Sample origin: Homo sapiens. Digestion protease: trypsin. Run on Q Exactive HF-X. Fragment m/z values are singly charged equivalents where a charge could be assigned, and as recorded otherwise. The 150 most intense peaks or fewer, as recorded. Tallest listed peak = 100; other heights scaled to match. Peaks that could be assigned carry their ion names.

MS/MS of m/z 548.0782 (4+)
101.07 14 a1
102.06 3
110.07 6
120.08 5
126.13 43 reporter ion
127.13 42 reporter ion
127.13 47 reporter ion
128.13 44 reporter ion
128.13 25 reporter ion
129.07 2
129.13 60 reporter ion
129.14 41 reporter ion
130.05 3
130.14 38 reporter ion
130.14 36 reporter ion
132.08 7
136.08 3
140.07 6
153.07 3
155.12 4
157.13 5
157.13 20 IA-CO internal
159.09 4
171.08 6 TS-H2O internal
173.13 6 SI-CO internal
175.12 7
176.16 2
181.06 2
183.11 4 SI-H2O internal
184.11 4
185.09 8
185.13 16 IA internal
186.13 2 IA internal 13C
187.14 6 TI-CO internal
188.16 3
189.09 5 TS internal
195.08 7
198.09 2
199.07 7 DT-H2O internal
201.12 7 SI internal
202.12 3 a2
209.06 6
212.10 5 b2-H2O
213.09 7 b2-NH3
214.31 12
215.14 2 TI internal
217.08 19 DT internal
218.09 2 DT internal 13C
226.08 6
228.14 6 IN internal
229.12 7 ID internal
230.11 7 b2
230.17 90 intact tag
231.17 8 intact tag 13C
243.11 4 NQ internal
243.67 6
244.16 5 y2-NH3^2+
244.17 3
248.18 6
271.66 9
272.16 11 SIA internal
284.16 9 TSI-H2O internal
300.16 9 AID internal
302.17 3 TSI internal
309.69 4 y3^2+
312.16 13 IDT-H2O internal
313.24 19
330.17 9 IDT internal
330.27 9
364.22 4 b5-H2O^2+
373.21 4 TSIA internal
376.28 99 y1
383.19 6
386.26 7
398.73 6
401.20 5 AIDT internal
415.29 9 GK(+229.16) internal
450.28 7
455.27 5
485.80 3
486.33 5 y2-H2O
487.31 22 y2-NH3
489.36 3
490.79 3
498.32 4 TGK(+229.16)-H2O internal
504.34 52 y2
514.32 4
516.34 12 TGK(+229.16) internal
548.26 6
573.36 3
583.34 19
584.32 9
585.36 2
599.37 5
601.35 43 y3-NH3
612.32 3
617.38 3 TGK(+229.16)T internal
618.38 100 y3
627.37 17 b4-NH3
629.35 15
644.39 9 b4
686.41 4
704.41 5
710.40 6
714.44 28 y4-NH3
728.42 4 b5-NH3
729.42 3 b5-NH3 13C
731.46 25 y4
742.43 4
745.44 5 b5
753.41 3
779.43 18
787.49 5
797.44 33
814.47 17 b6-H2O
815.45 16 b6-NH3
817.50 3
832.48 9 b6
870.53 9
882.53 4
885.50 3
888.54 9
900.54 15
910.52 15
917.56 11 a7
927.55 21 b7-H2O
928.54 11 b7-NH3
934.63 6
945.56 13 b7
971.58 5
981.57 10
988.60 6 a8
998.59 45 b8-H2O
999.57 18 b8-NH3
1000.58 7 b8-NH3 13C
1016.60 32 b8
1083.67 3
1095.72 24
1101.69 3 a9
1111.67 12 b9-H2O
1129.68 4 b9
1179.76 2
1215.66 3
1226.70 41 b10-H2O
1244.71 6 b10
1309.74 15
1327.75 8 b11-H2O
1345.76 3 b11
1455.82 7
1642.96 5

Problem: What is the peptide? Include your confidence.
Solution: QTGK(+229.16)TSIAIDTIINQK(+229.16)
Estimated confidence: 0.99

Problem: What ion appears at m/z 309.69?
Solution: m/z 309.69 represents y3^2+, namely the last 3 residues (NQK), charge 2+.